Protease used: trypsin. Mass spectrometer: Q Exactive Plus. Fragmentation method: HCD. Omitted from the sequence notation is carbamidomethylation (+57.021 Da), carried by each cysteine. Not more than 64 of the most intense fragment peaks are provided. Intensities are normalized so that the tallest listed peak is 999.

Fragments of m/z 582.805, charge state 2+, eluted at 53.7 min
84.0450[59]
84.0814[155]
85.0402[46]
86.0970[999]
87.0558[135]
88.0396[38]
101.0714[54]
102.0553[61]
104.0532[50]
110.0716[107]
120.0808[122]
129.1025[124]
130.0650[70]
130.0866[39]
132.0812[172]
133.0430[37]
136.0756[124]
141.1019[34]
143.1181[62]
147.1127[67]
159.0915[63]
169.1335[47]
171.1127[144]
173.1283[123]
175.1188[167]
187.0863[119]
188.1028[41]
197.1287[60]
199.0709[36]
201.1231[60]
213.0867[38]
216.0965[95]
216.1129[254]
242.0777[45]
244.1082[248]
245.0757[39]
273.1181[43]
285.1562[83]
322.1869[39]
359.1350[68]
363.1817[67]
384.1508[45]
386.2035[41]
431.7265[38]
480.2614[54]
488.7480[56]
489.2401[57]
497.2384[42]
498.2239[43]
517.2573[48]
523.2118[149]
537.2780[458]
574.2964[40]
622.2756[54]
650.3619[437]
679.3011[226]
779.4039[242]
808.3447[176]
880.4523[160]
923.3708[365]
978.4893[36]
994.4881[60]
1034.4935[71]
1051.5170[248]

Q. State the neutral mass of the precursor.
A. A neutral mass of 1163.595 Da follows from (m/z − 1.00728) × 2.

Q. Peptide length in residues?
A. Number of residues: 11.

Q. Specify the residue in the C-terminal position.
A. Arginine, symbol R.

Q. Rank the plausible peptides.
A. IGNTELGSAFR, 99%

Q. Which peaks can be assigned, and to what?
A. 86.0970 imm(L/I) | 537.2780 y5 | 650.3619 y6 | 1051.5170 y10 | 779.4039 y7 | 175.1188 y1 | 880.4523 y8 | 171.1127 b2 | 87.0558 imm(N) | 120.0808 imm(F) | 216.0965 internal-NT | 285.1562 b3 | 1034.4935 y10-NH3 | 143.1181 a2 | 102.0553 imm(E) | 994.4881 y9 | 84.0450 imm(E-H2O) | 489.2401 y9-NH3(2+) | 488.7480 y9-H2O(2+) | 480.2614 y4 | 517.2573 y10-H2O(2+) | 273.1181 internal-GNT | 498.2239 b5-NH3 | 497.2384 b5-H2O | 386.2035 b4 | 188.1028 internal-NT-CO | 574.2964 precursor-NH3(2+) | 322.1869 y2 | 431.7265 y8-H2O(2+)
Likely co-fragmented peptide: GWDEGVCGMR (2+), giving 244.1082 b2 | 359.1350 b3 | 363.1817 y3 | 523.2118 y4 | 622.2756 y5 | 679.3011 y6 | 808.3447 y7 | 923.3708 y8